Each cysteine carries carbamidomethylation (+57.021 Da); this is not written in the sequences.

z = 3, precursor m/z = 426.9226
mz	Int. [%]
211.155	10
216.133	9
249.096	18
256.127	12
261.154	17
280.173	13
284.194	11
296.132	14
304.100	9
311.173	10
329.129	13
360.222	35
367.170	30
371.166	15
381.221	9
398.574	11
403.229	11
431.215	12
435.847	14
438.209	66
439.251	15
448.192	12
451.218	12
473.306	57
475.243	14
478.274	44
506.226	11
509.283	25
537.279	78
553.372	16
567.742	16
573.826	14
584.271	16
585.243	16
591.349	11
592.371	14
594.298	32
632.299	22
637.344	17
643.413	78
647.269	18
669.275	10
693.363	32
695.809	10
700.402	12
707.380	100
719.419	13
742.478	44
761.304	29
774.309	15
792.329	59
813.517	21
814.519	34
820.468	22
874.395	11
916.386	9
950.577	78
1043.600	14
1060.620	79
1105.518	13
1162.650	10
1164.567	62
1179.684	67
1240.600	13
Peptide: VTQHAVGIIVNK
Estimated probability: 99%
Monoisotopic mass: 1277.7456 Da
Precursor mass error: +0.3 ppm
Matched intensity: 40%
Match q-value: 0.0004
Protein match: Large ribosomal subunit protein eL21 (Rpl21, O09167)
Location: 67-78
Precursor neutral mass: 1277.746 Da
Specificity: one end was not made by the enzyme
Fragment matches: y2 = 261.15; int(GII) = 284.19; b3-H2O = 311.17; y3 = 360.22; int(TQH) = 367.17; int(TQHA) = 438.21; y4 = 473.31; a5 = 509.28; b5 = 537.28; y6 = 643.41; b7 = 693.36; y7 = 742.48; y8 = 813.52; y9 = 950.58; y11-NH3 = 1162.65; y11 = 1179.68

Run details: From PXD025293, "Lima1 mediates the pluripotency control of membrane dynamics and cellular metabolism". Taxon: Mus musculus. Conditions of this sample: treatment: proximity-dependent biotinylation of Lima1 interactors; extract: anti-biotin antibody enrichment of biotinylated peptides. The proteins were cleaved with trypsin. Data acquired on timsTOF Pro. The peak lists were processed by MaxQuant, which moves fragments of known charge to their 1+ m/z.